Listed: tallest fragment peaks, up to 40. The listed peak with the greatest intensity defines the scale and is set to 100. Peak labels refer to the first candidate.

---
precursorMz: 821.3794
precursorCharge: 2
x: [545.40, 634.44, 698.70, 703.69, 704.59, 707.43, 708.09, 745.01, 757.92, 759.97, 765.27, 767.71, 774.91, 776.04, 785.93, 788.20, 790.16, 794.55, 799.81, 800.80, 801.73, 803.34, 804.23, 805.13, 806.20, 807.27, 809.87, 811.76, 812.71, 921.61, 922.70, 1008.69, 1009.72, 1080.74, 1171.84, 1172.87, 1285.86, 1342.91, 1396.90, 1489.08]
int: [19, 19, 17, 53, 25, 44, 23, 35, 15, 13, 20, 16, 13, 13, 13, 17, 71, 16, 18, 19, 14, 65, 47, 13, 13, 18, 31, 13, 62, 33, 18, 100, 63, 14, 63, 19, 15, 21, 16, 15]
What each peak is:
y5	545.40
b6	634.44
y13-H2O++	698.70
y7	703.69
y7 M+1	704.59
y13++	707.43
y14++	765.27
precursor-H2O++	812.71
y8	921.61
y8 M+1	922.70
y9	1008.69
y9 M+1	1009.72
b10-NH3	1080.74
y10	1171.84
y10 M+1	1172.87
y11	1285.86
y12	1342.91
b13 or y13-NH3	1396.90
Top candidate: LDAGNYSW(+31.99)GTEAVAR (confidence 90%)
Calculated monoisotopic mass: 1640.7431 Da
Mass error: +0.7 ppm
Cleavages seen: 9 of 14
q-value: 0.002
Protein match: 40S ribosomal protein S8 (SELMODRAFT_101634, D8QYB4)
Organism: Selaginella moellendorffii
Neutral mass: 1640.744 Da
Residues whose order the peaks leave open: G9-T10, E11-R15

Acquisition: Taxonomy: Selaginella moellendorffii. Experimental condition: run type: fraction series; material: green tissue; extract: native protein extract, size exclusion chromatography; fraction: SEC fraction 06. Protease: trypsin. Tandem mass spectra were obtained on Orbitrap Fusion Lumos. The fragment scans are low resolution (about ±0.5 m/z).